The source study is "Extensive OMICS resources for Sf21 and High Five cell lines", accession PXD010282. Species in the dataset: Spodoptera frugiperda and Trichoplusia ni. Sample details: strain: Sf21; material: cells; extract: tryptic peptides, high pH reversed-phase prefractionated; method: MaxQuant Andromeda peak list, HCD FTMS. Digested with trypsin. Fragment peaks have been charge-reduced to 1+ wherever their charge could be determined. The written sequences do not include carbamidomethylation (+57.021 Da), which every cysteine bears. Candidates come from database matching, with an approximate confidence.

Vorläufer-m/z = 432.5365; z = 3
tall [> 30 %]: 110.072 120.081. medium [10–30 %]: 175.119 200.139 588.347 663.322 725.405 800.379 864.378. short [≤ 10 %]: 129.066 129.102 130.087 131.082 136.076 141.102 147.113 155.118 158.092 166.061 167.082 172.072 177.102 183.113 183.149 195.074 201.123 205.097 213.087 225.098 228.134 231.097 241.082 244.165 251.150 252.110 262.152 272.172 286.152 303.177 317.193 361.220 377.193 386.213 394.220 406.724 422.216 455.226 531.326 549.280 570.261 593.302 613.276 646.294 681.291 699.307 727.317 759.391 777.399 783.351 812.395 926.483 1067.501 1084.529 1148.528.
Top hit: FGNIHNYM(+15.99)QR (confidence 0.99)
Modifications: oxidation on M8; Chemical formula: C56H82N18O16S; Error: -0.0 ppm; Bonds covered: 7 of 9; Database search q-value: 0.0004
Interpreted peaks: 175.119 is y1, 303.177 is y2, 613.276 is y4, 727.317 is y5, 864.378 is y6, 1148.528 is y9, 205.097 is b2, 158.092 is y1-17, 286.152 is y2-17, 386.213 is y3-64, 549.280 is y4-64, 663.322 is y5-64, 800.379 is y6-64, 1084.529 is y9-64, 177.102 is a2, 172.072 is internal GN, 200.139 is internal NI-28, 228.134 is internal NI, 251.150 is internal IH, 252.110 is internal HN, 422.216 is internal GNIH, 110.072 is H immonium, 120.081 is F immonium, 136.076 is Y immonium